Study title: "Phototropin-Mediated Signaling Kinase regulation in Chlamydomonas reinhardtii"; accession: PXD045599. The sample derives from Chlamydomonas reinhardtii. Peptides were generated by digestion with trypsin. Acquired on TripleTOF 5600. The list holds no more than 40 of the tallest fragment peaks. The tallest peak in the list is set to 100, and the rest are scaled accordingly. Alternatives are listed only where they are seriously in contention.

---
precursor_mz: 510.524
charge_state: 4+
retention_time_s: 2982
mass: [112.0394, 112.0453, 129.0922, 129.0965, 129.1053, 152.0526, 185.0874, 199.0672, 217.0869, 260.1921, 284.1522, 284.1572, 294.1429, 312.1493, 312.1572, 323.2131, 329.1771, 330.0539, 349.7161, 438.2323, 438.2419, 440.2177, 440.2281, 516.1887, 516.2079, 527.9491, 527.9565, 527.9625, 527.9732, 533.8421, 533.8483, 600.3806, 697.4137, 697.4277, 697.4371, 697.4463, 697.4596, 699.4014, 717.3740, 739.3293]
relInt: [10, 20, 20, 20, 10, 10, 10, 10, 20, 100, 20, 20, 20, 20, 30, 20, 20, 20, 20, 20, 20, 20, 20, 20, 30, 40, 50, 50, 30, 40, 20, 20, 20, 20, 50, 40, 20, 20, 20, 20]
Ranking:
* ESIQPSDTDLGAKPPKDIK - 0.90
Modified residues: none
Calculated monoisotopic mass: 2038.0582 Da
Cleavages seen: 5 of 18
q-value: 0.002
Observed mass: 2038.067 Da
Peptide ends: one end was not made by the enzyme
Residues the ladder does not order: E1-Q4, P5-D9, L10-K13, P15-D17, I18-K19
Ions assigned:
* 260.1921 = y2
* 312.1572 = b3-H2O
* 440.2177 = b4-H2O
* 527.9565 = y15+++
* 533.8421 = y10++
* 600.3806 = y5
* 697.4277 = y6
* 739.3293 = b7-H2O